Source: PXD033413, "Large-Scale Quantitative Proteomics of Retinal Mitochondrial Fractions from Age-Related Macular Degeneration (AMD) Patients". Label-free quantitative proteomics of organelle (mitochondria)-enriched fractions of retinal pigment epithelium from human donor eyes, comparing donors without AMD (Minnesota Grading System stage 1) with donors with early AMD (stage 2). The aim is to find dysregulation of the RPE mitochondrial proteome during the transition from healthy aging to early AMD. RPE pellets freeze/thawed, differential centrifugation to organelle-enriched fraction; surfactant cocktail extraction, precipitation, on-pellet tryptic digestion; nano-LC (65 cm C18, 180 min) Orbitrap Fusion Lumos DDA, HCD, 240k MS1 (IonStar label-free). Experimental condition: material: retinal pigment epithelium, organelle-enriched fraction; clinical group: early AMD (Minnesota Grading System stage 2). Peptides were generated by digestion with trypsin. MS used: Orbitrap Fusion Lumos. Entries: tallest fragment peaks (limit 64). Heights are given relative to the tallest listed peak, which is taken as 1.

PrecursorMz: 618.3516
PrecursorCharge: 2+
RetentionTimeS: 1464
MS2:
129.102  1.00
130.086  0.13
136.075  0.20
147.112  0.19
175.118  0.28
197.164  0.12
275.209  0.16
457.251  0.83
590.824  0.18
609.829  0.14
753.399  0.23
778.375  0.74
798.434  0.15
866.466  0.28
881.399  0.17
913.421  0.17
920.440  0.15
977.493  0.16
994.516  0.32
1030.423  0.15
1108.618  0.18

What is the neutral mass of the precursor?
A neutral mass of 1234.689 Da follows from (m/z − 1.00728) × 2.

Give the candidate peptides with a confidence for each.
KIQGIEEYKK
ID confidence: 99%
Alternative assignments: none found

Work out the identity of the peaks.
{"y1-H2O": 129.10, "y8": 994.52, "y7": 866.47, "imm Y": 136.08, "y1": 147.11, "y2": 275.21, "y8-NH3": 977.49, "b7": 798.43, "precursor-NH3++": 609.83, "y1-NH3": 130.09}

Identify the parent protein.
Cytoplasmic dynein 1 light intermediate chain 1 (DYNC1LI1, Q9Y6G9), residues 86 to 95.

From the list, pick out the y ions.
y1, y2, y7 and y8.